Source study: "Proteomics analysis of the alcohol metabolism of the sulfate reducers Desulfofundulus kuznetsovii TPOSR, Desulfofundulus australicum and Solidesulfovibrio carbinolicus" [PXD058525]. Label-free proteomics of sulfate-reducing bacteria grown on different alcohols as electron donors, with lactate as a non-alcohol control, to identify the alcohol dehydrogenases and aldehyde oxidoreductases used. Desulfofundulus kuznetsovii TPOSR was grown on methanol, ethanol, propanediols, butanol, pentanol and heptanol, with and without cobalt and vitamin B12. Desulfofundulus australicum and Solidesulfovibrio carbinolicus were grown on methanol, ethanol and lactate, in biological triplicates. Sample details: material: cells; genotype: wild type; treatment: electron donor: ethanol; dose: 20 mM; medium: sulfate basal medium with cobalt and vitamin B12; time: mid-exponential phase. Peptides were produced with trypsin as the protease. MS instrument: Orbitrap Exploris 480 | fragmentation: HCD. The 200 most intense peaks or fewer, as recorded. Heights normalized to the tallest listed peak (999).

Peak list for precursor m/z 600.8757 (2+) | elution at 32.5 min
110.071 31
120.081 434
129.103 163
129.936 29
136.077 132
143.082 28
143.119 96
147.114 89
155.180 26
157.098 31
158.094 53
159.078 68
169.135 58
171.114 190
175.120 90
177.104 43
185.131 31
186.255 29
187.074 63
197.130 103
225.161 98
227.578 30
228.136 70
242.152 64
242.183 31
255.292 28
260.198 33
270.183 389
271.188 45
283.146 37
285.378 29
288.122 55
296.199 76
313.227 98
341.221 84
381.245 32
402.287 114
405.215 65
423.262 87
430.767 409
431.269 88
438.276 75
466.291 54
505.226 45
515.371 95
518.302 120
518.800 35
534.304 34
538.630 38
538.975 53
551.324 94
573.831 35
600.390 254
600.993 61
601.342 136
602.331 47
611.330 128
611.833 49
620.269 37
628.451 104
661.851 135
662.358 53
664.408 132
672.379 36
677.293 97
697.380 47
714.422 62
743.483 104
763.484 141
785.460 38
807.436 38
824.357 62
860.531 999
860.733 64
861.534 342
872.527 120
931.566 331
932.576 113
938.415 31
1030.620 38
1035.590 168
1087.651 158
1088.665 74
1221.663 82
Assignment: LGVAPVIQYLK
Match confidence: almost certain
Molecular formula: C58H97N13O14 | Precursor mass error: +7.5 ppm | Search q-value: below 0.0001 | Source protein: ATP-dependent DNA helicase (C3Y92_19215, A0A4P6I605) | Position in protein: 211-221 | Residues whose order the peaks leave open: none
Fragment matches: y_7 at 860.53, y_7^2+ at 430.77, b_3 at 270.18, y_7 M+1 at 861.53, y_8 at 931.57, b_2 at 171.11, y_1-18 at 129.10, y_10 at 1087.65, y_6 at 763.48, PVIQY internal at 601.34, imm. Y at 136.08, y_5 at 664.41, IQYL internal at 518.30, y_8 M+1 at 932.58, PV internal at 197.13, a_4 at 313.23, a_2 at 143.12, y_4 at 551.32, y_1 at 147.11, y_7^2+ M+1 at 431.27, y_3 at 423.26, b_4 at 341.22, b_5 at 438.28, y_10 M+1 at 1088.67, GVA internal at 228.14, IQY internal at 405.22, IQ internal at 242.15, PVIQYL internal at 714.42, PV-28 internal at 169.14, y_8^2+ at 466.29, b_3 M+1 at 271.19, y_4-17 at 534.30, y_2 at 260.20, GV internal at 157.10